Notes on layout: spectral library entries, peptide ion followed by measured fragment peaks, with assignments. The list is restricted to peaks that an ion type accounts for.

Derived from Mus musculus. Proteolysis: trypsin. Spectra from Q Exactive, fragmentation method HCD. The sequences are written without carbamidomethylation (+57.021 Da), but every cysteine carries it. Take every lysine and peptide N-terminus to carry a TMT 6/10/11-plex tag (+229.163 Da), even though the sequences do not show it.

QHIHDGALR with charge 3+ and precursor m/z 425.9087
110.072 100 imm H
158.092 6 y1-NH3
175.119 23 y1
230.170 17 intact tag
244.093 6 internal DGA
248.147 5 b2++
253.093 9 internal HD
271.176 6 y2-NH3
330.233 7 a1
334.677 11 y6++
358.228 38 b1
416.261 30 y4
459.240 4 b6++
467.293 17 a2
495.288 38 b2
531.288 26 y5
580.376 4 a3
608.372 6 b3
668.347 12 y6
Assignment confidence: high

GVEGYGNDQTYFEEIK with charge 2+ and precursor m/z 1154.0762
136.076 22 imm Y
230.170 100 intact tag
287.191 24 b1
358.264 28 a2
376.275 62 y1
386.260 24 b2
489.359 30 y2
515.303 37 b3
572.324 16 b4
618.400 19 y3
707.391 15 a5
735.386 15 b5
747.443 13 y4
792.404 11 b6
894.508 16 y5
1021.475 34 b8
1149.532 12 b9
Assignment confidence: high

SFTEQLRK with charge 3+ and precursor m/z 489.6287
101.071 16 imm Q
102.055 17 imm E
112.087 5 imm R-NH3
120.081 20 imm F
230.170 100 intact tag
317.202 15 b1
376.275 48 y1
387.263 19 y4++
464.270 23 b2
515.350 21 y2-NH3
546.305 7 b7++
547.307 12 b3-H2O
565.318 23 b3
575.842 8 y7++
628.434 15 y3-NH3
666.365 8 a4
694.360 27 b4
756.491 8 y4-NH3
822.418 14 b5
Assignment confidence: high

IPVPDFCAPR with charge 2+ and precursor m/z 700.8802
112.087 3 imm R-NH3
120.081 5 imm F
158.092 5 y1-NH3
169.133 6 internal PV-CO
175.119 20 y1
197.128 3 internal PV
213.087 5 internal PD
230.170 100 intact tag
255.145 10 y2-NH3
272.171 6 y2
315.259 35 a1
343.254 30 b1
360.155 4 internal PDF
520.185 4 internal PDFC
539.375 7 b3
591.222 5 internal PDFCA
650.307 28 y5
751.454 5 b5
862.385 9 y7
1058.506 40 y9
Assignment confidence: high